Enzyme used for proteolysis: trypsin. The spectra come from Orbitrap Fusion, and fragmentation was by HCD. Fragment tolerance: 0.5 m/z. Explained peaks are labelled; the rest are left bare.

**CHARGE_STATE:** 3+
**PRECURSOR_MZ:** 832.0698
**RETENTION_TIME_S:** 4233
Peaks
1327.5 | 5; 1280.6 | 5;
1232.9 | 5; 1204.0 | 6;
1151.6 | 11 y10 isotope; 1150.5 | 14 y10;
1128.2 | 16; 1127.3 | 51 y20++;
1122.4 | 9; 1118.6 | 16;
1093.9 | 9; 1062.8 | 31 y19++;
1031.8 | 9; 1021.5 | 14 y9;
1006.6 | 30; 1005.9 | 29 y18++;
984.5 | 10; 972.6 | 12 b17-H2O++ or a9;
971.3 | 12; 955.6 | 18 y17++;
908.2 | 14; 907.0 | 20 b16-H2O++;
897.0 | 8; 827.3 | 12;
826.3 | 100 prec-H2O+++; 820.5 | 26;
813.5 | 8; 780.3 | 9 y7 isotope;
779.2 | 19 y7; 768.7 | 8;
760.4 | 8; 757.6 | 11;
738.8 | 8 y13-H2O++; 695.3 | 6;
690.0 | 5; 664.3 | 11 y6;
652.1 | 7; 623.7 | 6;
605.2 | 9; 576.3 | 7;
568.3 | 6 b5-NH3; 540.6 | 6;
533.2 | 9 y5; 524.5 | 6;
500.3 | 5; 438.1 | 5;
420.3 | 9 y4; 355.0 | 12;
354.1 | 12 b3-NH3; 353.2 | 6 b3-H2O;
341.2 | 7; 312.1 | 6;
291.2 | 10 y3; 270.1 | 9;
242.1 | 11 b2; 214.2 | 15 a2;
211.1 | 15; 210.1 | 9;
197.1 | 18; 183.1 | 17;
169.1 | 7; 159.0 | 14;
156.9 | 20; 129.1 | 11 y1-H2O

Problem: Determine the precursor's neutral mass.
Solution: Neutral mass = 3 × (m/z − 1.00728) = 2493.188 Da.

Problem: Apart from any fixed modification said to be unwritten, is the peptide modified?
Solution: None to report.

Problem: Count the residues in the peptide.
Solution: Number of residues: 22.

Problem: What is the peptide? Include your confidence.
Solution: QLEITGRTTTNEELEDMLESGK
Assignment confidence: 99%

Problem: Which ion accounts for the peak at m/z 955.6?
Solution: m/z 955.6 is identified as y17++, representing the last 17 residues (GRTTTNEELEDMLESGK), charge 2+.